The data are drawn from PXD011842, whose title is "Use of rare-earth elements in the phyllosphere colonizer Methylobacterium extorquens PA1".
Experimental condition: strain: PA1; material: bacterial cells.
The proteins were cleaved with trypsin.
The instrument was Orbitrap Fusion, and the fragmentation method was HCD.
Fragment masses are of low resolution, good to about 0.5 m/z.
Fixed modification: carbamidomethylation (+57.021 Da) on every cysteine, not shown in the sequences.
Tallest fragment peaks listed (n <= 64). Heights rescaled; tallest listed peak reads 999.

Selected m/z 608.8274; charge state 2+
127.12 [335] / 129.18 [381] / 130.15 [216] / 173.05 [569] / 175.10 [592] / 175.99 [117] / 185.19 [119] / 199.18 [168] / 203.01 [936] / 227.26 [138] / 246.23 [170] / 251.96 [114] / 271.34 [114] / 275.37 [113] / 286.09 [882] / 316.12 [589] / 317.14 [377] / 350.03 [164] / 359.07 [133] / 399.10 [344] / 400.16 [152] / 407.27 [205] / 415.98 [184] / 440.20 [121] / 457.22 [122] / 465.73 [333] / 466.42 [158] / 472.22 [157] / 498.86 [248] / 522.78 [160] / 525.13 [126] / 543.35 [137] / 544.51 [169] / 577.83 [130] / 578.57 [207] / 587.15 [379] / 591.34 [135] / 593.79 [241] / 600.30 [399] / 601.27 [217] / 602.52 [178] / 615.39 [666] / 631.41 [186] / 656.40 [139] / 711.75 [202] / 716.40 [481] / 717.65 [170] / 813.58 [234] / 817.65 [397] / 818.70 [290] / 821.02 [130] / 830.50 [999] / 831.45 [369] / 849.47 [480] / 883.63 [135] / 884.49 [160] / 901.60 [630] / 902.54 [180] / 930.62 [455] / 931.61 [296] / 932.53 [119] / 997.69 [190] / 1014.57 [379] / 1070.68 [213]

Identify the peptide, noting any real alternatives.
AMLANTAQVAAR
Est. probability: 0.99

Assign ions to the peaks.
175.10: y1 or a2 | 203.01: b2 | 246.23: y2 | 316.12: b3 | 415.98: y8^2 | 600.30: precursor-H2O^2 | 615.39: y6 | 716.40: y7 | 830.50: y8 | 831.45: y8 13C | 884.49: y9-NH3 | 901.60: y9 | 902.54: y9 13C | 1014.57: y10

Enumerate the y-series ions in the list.
y2, y6, y7, y8, y9 and y10.

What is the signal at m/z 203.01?
For m/z 203.01, the assignment is b2: the first 2 residues (AM), charge 1+.